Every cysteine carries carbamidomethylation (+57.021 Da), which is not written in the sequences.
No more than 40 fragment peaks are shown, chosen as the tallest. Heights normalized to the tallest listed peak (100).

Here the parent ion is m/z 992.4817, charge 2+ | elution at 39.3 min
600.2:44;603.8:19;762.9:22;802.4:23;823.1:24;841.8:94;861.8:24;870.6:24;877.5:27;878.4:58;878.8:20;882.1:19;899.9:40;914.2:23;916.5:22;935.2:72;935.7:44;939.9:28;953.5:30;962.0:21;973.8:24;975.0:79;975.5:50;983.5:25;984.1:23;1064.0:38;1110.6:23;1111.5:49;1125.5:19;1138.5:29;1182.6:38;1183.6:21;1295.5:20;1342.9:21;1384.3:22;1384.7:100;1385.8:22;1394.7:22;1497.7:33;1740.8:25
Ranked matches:
#1 SVDGKISDASFSEASSATPK: 90%
PTMs: none; Elemental formula: C83H134N22O34; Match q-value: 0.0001; Precursor neutral mass: 1982.949 Da
Peak identities: b6 at 600.2 | b8 at 802.4 | y17++ at 841.8 | y9 at 877.5 | parent-H2O++ at 983.5 | y11 at 1111.5 | y12 at 1182.6 | y12 isotope at 1183.6 | y14 at 1384.7 | y14 isotope at 1385.8 | b14 at 1394.7 | y15 at 1497.7 | b18 at 1740.8

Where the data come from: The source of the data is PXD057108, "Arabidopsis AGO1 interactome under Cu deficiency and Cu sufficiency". The origin of the sample is Arabidopsis thaliana. Sample details: strain: Col-0; material: seedlings; time: 12 days growth; extract: Strep-Tactin affinity purification of TST-AGO1 complexes. Proteins were cut into peptides with trypsin. Acquisition details: instrument Orbitrap Fusion, fragmentation CID. Low-resolution MS/MS; allow 0.5 m/z on fragment masses.